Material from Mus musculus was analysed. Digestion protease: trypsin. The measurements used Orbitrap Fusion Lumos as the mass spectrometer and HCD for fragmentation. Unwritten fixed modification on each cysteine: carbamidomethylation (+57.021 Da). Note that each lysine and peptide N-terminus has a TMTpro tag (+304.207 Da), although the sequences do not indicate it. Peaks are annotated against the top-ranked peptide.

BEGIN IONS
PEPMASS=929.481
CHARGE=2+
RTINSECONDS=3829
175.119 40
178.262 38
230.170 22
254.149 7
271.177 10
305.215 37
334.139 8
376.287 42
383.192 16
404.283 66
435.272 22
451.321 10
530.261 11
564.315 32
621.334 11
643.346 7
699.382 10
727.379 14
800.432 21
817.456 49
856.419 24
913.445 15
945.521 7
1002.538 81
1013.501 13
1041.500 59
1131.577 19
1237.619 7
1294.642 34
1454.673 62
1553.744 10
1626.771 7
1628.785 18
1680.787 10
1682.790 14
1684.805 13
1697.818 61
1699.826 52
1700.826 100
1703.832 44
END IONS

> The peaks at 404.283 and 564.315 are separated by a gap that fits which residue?
Gap: 160.032 | Match: cysteine (C) with carbamidomethylation | Residue mass: 160.031

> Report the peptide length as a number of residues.
13 amino acid residues.

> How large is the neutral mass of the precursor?
1856.947 Da, obtained as 2 × (m/z − 1.00728).

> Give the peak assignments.
175.119 -> y1 | 435.272 -> y3 | 621.334 -> y5 | 817.456 -> y7 | 945.521 -> y8 | 1002.538 -> y9 | 1131.577 -> y10 | 1454.673 -> y12 | 404.283 -> b1 | 564.315 -> b2 | 727.379 -> b3 | 856.419 -> b4 | 913.445 -> b5 | 1041.500 -> b6 | 1237.619 -> b8 | 1294.642 -> b9 | 271.177 -> y2-NH3 | 800.432 -> y7-NH3 | 376.287 -> a1 | 699.382 -> a3 | 1013.501 -> a6 | 254.149 -> PVG internal | 334.139 -> GEF internal | 383.192 -> PVGE internal | 530.261 -> PVGEF internal | 643.346 -> PVGEFI internal | 305.215 -> intact tag

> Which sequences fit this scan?
VCYEGQPVGEFIR 0.99